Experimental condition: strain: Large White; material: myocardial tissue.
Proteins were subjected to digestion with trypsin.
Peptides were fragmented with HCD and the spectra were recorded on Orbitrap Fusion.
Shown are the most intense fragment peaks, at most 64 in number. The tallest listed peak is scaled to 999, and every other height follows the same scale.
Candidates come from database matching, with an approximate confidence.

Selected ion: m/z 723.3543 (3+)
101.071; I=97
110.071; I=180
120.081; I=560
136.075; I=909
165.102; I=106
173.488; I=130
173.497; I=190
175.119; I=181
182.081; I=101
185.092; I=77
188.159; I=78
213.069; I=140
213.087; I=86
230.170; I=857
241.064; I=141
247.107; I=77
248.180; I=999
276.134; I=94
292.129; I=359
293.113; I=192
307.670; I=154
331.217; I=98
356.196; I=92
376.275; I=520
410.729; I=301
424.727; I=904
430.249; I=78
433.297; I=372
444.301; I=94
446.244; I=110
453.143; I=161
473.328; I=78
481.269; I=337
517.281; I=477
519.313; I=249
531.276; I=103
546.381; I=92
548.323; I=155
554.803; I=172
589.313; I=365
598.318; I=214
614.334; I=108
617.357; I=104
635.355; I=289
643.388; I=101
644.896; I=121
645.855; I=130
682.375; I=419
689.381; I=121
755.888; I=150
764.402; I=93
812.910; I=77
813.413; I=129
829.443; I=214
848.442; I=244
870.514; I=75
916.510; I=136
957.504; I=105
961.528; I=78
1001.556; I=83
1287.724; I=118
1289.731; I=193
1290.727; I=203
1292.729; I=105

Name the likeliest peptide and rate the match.
[+229.1629]-SEAPPHIFSISDNAYQY 0.99

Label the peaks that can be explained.
101.07: immonium Q, 110.07: immonium H, 120.08: immonium F, 136.08: immonium Y, 182.08: y1, 230.17: whole tag, 292.13: y2-H2O, 293.11: y2-NH3, 424.73: b6++, 446.24: b2, 481.27: b7++, 517.28: b3, 554.80: b8++, 589.31: b9-H2O++, 598.32: b9++, 614.33: b4, 645.86: b10-H2O++, 755.89: b12++, 812.91: b13++, 813.41: b13++ 13C, 848.44: b6, 961.53: b7

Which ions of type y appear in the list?
y1.

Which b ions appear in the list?
b2, b3, b4, b6, b7, b8, b9, b12 and b13.

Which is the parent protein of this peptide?
Myosin-7 (MYH7, P79293), residues 148 to 164 (not unique: other genes encoding it, 21).

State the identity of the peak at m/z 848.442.
m/z 848.442 is identified as b6, representing the first 6 residues (SEAPPH), charge 1+.